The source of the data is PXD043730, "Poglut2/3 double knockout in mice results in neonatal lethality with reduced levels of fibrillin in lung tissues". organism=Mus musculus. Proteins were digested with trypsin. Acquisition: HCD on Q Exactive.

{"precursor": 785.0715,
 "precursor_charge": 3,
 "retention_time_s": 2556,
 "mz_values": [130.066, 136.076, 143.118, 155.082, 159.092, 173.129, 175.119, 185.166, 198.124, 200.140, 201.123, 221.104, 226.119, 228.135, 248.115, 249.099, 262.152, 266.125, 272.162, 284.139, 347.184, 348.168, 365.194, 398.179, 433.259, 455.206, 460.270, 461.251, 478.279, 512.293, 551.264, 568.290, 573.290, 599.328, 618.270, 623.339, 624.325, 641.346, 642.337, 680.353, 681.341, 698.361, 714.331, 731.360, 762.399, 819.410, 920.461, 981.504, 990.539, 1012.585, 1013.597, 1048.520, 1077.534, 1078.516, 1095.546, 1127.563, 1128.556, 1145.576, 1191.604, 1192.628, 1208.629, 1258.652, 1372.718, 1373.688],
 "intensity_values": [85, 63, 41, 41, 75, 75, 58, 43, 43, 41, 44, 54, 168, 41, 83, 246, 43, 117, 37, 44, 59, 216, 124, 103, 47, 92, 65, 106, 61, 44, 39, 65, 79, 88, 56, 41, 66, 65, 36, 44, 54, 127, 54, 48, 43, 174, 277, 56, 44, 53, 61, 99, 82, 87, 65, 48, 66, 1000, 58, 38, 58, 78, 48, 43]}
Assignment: QHVIYGPWNLPQTGYSHLSR (0.99)
Chemical formula: C108H157N31O29
Monoisotopic mass: 2352.1763 Da
Cleavages seen: 16 of 19
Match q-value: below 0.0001
Residues the ladder does not order: Q1-H2, P7-W8, H17-L18
Identified fragments: {"Y immonium": 136.076, "int(GP)": 155.082, "W immonium": 159.092, "int(LS-28)": 173.129, "y1": 175.119, "int(PQ-28)": 198.124, "int(NL-28)": 200.140, "int(LS)": 201.123, "int(PQ)": 226.119, "int(NL)": 228.135, "b2-18": 248.115, "b2-17": 249.099, "y2": 262.152, "b2": 266.125, "int(PW)": 284.139, "b3-18": 347.184, "b3-17": 348.168, "b3": 365.194, "int(GPWN)": 455.206, "b4-18": 460.270, "b4-17": 461.251, "b4": 478.279, "y4": 512.293, "y10^2": 573.290, "y5": 599.328, "b5-18": 623.339, "b5-17": 624.325, "b5": 641.346, "b6-18": 680.353, "b6-17": 681.341, "b6": 698.361, "y6": 762.399, "y7": 819.410, "y8": 920.461, "b8": 981.504, "y9": 1048.520, "b9-18": 1077.534, "b9-17": 1078.516, "b9": 1095.546, "y10-18": 1127.563, "y10-17": 1128.556, "y10": 1145.576, "b10-17": 1191.604, "b10": 1208.629, "y11": 1258.652, "y12": 1372.718}